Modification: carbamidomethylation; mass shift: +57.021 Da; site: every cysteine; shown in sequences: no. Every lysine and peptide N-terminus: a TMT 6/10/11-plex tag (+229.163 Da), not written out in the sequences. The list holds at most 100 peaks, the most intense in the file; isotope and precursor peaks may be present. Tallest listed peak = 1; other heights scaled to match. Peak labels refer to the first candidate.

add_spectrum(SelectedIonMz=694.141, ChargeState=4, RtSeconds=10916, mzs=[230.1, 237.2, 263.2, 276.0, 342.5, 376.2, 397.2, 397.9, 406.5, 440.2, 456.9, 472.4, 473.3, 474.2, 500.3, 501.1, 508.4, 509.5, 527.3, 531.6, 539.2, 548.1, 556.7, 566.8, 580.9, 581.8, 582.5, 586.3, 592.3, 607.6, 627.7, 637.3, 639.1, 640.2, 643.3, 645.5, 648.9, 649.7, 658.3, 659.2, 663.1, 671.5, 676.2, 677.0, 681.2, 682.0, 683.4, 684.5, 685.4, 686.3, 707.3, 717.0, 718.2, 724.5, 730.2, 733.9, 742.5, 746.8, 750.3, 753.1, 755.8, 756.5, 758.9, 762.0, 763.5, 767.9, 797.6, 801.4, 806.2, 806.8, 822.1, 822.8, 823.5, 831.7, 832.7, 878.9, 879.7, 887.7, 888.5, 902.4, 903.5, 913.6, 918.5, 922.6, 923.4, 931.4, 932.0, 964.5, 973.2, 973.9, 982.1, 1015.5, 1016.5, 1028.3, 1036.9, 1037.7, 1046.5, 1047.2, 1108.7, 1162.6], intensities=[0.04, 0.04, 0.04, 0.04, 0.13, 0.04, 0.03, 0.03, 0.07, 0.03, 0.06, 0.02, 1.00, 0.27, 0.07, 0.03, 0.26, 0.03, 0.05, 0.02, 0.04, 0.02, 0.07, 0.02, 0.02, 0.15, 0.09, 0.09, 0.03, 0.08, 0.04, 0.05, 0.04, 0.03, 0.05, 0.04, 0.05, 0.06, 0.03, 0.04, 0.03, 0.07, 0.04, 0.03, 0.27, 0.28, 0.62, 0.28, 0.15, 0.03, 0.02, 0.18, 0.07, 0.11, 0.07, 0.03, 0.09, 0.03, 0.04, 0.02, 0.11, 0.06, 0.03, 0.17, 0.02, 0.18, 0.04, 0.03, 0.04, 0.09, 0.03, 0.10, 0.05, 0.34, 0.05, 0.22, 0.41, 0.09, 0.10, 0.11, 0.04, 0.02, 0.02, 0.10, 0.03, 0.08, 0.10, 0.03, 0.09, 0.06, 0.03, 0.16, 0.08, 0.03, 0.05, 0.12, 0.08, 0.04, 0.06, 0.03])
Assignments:
  376.2 y1 +K
  473.3 y2 +P
  586.3 y3 +L
  683.4 y4 +P
  342.5 y4^2
  607.6 y9^2
  742.5 y12^2 +AAQ
  806.8 y13^2 +Q
  879.7 y14^2 +F
  658.3 b4
  902.4 b6 +DE
  1015.5 b7 +L
  508.4 b7^2
  1162.6 b8 +F
  581.8 b8^2
  681.2 b10^2 +QA
  717.0 b11^2 +A
  831.7 b13^2 +QT
  887.7 b14^2 +L
  1046.5 b17^2 +STQ
  527.3 b3-18
  878.9 b14-18^2
  922.6 b15-18^2
  973.2 b16-18^2
  474.2 y2 13C
  684.5 y4 13C
  903.5 b6 13C
  1016.5 b7 13C
Likeliest peptide: VDTIDELFQAAQTLSTQPLPK
P(correct): 0.99
Also possible: none
Explained intensity: 57% | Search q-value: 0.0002 | Source protein: Acetyl-CoA synthetase (PAPYR_6378, A0ABQ8UIG0) | Residues: 280-300 | Protein's organism: Paratrimastix pyriformis | Observed mass: 2772.535 Da | Order not fixed by the main ion series: V1-I4, D5-E6, S15-Q17

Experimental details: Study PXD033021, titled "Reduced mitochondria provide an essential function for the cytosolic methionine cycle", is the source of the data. The sample was obtained from Paratrimastix pyriformis. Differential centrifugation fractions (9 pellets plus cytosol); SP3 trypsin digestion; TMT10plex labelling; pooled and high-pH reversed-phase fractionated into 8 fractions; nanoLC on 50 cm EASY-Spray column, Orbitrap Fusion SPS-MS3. The sample: material: cells; tmt channels: differential centrifugation subcellular fractions (LOPIT). Proteins were digested with trypsin. MS2 spectra: CID, acquired on Orbitrap Fusion. Fragment masses are of low resolution, good to about 0.5 m/z.